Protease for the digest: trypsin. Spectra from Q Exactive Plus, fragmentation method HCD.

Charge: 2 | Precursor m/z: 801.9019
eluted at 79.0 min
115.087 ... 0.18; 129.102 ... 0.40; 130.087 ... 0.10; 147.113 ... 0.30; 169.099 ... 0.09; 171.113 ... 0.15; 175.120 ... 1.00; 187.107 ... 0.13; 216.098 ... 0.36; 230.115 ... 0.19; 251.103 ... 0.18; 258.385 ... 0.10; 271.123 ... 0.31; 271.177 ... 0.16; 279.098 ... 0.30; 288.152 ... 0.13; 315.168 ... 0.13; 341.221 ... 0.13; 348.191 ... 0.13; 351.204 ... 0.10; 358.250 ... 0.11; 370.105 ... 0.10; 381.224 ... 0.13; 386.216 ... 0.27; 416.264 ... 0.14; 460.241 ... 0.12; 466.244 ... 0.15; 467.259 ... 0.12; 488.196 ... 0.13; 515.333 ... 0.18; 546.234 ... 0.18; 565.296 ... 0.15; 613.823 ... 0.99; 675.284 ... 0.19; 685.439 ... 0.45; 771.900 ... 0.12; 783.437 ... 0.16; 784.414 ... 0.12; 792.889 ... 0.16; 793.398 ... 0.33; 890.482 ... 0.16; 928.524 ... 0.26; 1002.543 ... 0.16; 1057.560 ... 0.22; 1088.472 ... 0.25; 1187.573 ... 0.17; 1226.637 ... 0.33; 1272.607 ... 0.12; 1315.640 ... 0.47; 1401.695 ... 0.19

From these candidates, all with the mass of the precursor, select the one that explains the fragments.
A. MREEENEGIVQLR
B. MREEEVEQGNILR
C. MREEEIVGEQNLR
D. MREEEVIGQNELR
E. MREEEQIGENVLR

Answer: A

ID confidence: high
Peaks accounted for: y(1) 175.120, y(3) 416.264, y(4) 515.333, y(6) 685.439, y(8) 928.524, y(9) 1057.560, y(11) 1315.640, b(2) 288.152, b(4) 546.234, b(5) 675.284, b(8)^2+ 488.196, b(9) 1088.472, y(2)-NH3 271.177, b(2)-NH3 271.123, parent-H2O^2+ 792.889, parent-NH3^2+ 793.398, int GI 171.113, int IVQ 341.221